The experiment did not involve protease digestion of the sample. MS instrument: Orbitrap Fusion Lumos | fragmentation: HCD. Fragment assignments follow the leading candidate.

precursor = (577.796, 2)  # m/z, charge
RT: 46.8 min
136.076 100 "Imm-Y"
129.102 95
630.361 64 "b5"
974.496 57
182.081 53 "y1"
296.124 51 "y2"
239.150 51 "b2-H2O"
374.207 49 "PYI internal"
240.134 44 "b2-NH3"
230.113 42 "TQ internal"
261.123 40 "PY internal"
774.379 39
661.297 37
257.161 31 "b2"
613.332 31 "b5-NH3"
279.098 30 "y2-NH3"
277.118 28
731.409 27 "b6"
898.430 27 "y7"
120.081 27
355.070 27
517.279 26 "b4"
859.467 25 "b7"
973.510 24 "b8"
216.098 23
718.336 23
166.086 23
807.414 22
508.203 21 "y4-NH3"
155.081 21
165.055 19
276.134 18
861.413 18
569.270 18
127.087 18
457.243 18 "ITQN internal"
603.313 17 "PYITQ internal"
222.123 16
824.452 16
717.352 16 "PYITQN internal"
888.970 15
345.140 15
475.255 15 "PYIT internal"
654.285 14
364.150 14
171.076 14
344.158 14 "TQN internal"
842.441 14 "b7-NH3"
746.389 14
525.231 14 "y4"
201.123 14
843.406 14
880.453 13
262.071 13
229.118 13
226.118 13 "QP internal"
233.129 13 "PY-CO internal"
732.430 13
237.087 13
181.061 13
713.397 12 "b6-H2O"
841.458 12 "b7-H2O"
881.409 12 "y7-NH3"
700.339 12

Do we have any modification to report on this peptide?
Modifications to report: none.

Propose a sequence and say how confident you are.
#1 KQPYITQNY | firm

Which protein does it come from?
Complement decay-accelerating factor (CD55, P08174), residues 110 to 118.